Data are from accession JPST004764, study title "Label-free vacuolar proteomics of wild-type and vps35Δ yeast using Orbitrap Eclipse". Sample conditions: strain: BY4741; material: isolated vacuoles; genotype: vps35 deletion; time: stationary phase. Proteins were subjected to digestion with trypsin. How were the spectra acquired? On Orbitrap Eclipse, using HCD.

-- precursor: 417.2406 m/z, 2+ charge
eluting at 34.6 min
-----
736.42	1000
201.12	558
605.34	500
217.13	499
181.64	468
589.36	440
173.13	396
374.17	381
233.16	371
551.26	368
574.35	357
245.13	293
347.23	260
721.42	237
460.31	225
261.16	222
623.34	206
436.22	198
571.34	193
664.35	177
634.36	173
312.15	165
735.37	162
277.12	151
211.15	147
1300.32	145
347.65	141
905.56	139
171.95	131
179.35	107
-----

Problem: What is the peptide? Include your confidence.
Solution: {"PFEISIK": "probable, 95%"}

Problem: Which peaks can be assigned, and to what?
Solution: 217.13 a_2, 245.13 b_2, 347.23 y_3, 374.17 b_3, 460.31 y_4, 571.34 y_5-H2O, 589.36 y_5, 736.42 y_6

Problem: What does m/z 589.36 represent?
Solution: The peak at m/z 589.36 belongs to y_5, i.e. the last 5 residues (EISIK), charge 1+.

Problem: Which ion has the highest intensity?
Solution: m/z 736.42 is identified as y_6, representing the last 6 residues (FEISIK), charge 1+.

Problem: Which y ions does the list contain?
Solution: y3, y4, y5 and y6.